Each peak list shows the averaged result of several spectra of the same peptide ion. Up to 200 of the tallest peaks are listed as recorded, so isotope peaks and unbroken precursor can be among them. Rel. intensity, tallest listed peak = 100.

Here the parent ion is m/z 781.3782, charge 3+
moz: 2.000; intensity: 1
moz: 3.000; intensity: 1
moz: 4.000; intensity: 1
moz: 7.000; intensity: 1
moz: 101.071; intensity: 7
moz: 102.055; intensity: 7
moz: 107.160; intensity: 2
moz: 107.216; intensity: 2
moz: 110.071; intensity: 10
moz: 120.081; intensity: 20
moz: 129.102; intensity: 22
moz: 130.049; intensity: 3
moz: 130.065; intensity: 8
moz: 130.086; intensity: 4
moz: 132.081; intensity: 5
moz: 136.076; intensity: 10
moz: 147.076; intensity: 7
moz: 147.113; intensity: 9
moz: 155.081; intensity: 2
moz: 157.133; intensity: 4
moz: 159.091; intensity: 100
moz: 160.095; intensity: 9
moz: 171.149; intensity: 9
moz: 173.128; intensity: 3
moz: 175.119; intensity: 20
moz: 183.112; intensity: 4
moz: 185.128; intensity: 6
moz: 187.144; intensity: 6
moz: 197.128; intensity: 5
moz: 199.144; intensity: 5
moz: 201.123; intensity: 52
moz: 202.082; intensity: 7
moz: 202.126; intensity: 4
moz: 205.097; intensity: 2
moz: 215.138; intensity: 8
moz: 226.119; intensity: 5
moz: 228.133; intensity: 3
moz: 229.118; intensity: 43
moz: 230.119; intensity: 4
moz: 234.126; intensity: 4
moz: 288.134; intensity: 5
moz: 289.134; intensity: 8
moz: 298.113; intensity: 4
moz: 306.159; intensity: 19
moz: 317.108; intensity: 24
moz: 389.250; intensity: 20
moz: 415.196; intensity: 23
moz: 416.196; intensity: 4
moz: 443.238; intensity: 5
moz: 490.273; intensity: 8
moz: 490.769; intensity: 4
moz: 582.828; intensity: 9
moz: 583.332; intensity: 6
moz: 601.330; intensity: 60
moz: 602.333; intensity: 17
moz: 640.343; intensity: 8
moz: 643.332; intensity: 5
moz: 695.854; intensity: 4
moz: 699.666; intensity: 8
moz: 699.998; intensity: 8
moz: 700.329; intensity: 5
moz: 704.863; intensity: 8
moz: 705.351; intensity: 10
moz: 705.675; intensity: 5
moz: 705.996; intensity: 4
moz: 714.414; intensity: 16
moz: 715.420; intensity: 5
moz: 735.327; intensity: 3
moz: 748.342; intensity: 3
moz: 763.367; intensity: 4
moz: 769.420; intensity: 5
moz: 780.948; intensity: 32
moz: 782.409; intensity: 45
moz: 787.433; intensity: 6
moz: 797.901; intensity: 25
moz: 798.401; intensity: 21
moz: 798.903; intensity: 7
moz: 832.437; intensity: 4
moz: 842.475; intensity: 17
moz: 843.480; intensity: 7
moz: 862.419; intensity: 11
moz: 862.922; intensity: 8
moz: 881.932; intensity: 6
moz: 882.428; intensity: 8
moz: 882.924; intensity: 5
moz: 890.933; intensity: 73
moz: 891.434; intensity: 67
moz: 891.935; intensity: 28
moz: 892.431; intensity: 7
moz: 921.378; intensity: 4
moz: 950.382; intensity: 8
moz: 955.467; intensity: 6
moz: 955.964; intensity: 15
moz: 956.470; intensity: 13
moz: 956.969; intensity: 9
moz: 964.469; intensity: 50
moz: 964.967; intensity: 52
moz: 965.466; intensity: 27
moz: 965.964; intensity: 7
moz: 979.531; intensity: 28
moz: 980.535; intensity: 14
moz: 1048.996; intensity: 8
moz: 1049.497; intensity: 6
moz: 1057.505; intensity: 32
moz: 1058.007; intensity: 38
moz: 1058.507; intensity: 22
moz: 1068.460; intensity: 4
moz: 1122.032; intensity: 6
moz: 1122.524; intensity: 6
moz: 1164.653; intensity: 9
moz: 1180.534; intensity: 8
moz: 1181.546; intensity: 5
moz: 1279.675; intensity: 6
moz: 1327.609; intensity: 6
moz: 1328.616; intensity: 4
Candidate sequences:
* VEWFGEWEN[Deamidated]GKHQIPDTIR, probability 0.99
Modified residues: deamidation on N9; Molecular formula: C107H152N28O32; Explained intensity: 76%; Bond coverage: 15 of 18; Protein: Guanine deaminase (guaD, P76641); Position in protein: 47-65; Organism: Escherichia coli
Ion assignments:
* 101.07 = immonium Q
* 102.06 = immonium E
* 110.07 = immonium H
* 120.08 = immonium F
* 159.09 = immonium W
* 160.10 = immonium W isotope
* 175.12 = y1+
* 187.14 = internal TI-CO
* 197.13 = internal TI-H2O
* 201.12 = a2+
* 202.13 = a2+ isotope
* 205.10 = internal FG
* 215.14 = internal TI
* 229.12 = b2+
* 230.12 = b2+ isotope
* 389.25 = y3+
* 415.20 = b3+
* 416.20 = b3+ isotope
* 490.27 = y8++
* 490.77 = y8++ isotope
* 582.83 = y10++
* 583.33 = y10++ isotope
* 601.33 = y5+
* 602.33 = y5+ isotope
* 640.34 = y11++
* 695.85 = y12-H2O++
* 704.86 = y12++
* 705.35 = y17+++
* 705.68 = y17+++ isotope
* 714.41 = y6+
* 715.42 = y6+ isotope
* 797.90 = y13++
* 798.40 = y13++ isotope
* 798.90 = y13++ 2nd isotope
* 842.48 = y7+
* 843.48 = y7+ isotope
* 862.42 = y14++
* 862.92 = y14++ isotope
* 881.93 = y15-H2O++
* 882.43 = y15-NH3++
* 882.92 = y15-NH3++ isotope
* 890.93 = y15++
* 891.43 = y15++ isotope
* 891.94 = y15++ 2nd isotope
* 892.43 = y15++ 3rd isotope
* 955.47 = y16-H2O++
* 955.96 = y16-NH3++
* 956.47 = y16-NH3++ isotope
* 956.97 = y16-NH3++ 2nd isotope
* 964.47 = y16++
* 964.97 = y16++ isotope
* 965.47 = y16++ 2nd isotope
* 965.96 = y16++ 3rd isotope
* 979.53 = y8+
* 980.54 = y8+ isotope
* 1049.00 = y17-NH3++
* 1049.50 = y17-NH3++ isotope
* 1057.51 = y17++
* 1058.01 = y17++ isotope
* 1058.51 = y17++ 2nd isotope
* 1122.03 = y18++
* 1122.52 = y18++ isotope
* 1164.65 = y10+
* 1279.68 = y11+

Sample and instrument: Sample species: Escherichia coli. Fragmented by HCD.